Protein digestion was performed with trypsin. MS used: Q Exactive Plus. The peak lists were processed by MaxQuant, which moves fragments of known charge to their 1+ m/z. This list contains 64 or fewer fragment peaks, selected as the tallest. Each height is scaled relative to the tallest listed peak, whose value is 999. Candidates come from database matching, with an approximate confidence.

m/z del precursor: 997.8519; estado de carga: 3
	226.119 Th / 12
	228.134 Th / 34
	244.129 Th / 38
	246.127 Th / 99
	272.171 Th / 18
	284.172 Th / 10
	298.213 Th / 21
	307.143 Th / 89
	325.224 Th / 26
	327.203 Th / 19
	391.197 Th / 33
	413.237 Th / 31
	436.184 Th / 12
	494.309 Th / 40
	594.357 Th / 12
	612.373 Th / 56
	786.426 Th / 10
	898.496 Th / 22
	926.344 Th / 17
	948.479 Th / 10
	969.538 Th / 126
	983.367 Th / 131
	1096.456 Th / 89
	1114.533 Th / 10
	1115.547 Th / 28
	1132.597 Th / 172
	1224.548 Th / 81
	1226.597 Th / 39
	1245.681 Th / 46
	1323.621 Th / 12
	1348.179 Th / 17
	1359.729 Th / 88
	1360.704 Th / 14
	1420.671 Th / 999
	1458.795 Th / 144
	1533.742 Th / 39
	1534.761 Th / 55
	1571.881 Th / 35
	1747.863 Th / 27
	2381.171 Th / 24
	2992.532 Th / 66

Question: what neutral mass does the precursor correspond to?
2990.534 Da [(m/z − 1.00728) × 3].

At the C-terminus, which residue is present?
Lysine (K)

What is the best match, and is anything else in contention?
- LAIDKATNAAYLNVIPVKLGC[+57.0215]GSWEC[+57.0215]K (99%)

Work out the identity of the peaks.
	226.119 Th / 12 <none>
	228.134 Th / 34 <int LN>
	244.129 Th / 38 <int DK>
	246.127 Th / 99 <none>
	272.171 Th / 18 <none>
	284.172 Th / 10 <none>
	298.213 Th / 21 <b3>
	307.143 Th / 89 <y2>
	325.224 Th / 26 <int PVK>
	327.203 Th / 19 <int LNV>
	391.197 Th / 33 <int YLN>
	413.237 Th / 31 <b4>
	436.184 Th / 12 <y3>
	494.309 Th / 40 <none>
	594.357 Th / 12 <b6-H2O>
	612.373 Th / 56 <b6>
	786.426 Th / 10 <none>
	898.496 Th / 22 <b9>
	926.344 Th / 17 <y7>
	948.479 Th / 10 <none>
	969.538 Th / 126 <b10>
	983.367 Th / 131 <y8>
	1096.456 Th / 89 <y9>
	1114.533 Th / 10 <none>
	1115.547 Th / 28 <none>
	1132.597 Th / 172 <b11>
	1224.548 Th / 81 <y10>
	1226.597 Th / 39 <none>
	1245.681 Th / 46 <b12>
	1323.621 Th / 12 <y11>
	1348.179 Th / 17 <none>
	1359.729 Th / 88 <b13>
	1360.704 Th / 14 <none>
	1420.671 Th / 999 <y12>
	1458.795 Th / 144 <b14>
	1533.742 Th / 39 <y13>
	1534.761 Th / 55 <none>
	1571.881 Th / 35 <b15>
	1747.863 Th / 27 <none>
	2381.171 Th / 24 <none>
	2992.532 Th / 66 <none>